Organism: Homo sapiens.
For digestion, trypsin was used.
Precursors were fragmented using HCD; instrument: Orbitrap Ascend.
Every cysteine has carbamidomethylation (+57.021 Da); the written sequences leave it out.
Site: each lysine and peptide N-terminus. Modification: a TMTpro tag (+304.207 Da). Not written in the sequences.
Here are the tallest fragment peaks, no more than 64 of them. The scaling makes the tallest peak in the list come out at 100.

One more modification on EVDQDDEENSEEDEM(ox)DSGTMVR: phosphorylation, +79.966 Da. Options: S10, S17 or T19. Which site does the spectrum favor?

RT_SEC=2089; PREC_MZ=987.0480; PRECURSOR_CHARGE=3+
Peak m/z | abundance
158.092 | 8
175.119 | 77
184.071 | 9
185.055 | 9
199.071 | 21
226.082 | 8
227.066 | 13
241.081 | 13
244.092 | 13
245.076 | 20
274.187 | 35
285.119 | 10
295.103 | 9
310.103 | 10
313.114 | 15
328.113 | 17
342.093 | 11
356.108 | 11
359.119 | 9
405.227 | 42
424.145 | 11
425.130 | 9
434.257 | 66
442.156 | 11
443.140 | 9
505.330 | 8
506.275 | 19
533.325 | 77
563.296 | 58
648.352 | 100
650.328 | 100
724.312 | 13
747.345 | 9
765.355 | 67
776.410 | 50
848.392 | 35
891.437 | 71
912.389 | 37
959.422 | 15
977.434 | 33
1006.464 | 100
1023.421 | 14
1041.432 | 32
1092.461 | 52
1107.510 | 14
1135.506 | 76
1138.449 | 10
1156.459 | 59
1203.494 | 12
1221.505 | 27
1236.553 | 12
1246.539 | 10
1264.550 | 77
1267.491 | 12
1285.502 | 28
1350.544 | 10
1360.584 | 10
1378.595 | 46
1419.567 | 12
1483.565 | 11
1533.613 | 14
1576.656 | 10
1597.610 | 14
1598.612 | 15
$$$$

The ion evidence from y6 at 650.328, y7 at 765.355 and y10 at 1156.459 matches a modified S10 and not a modification on S17. The ion evidence from y6 at 650.328, y7 at 765.355 and y10 at 1156.459 matches a modified S10 and not a modification on T19. Site: S10. Peptide: EVDQDDEENS(ph)EEDEM(ox)DSGTMVR.

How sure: 0.99
Peak identities: 158.092 -> y1-NH3 | 175.119 -> y1 | 227.066 -> int. DE-H2O | 244.092 -> int. DQ | 245.076 -> int. DE | 274.187 -> y2 | 359.119 -> int. DQD | 405.227 -> y3 | 434.257 -> b1 | 505.330 -> a2 | 506.275 -> y4 | 533.325 -> b2 | 563.296 -> y5 | 648.352 -> b3 | 650.328 -> y6 | 747.345 -> y7-H2O | 765.355 -> y7 | 776.410 -> b4 | 848.392 -> y8-CH4SO | 891.437 -> b5 | 912.389 -> y8 | 977.434 -> y9-CH4SO | 1006.464 -> b6 | 1023.421 -> y9-H2O | 1041.432 -> y9 | 1092.461 -> y10-CH4SO | 1107.510 -> a7 | 1135.506 -> b7 | 1138.449 -> y10-H2O | 1156.459 -> y10 | 1221.505 -> y11-CH4SO | 1236.553 -> a8 | 1246.539 -> b8-H2O | 1264.550 -> b8 | 1267.491 -> y11-H2O | 1285.502 -> y11 | 1350.544 -> y12-CH4SO | 1360.584 -> b9-H2O | 1378.595 -> b9 | 1483.565 -> y13-H3PO4 | 1576.656 -> b11-H3PO4 | 1597.610 -> y14-H3PO4 | 1598.612 -> y14-H3PO4 iso1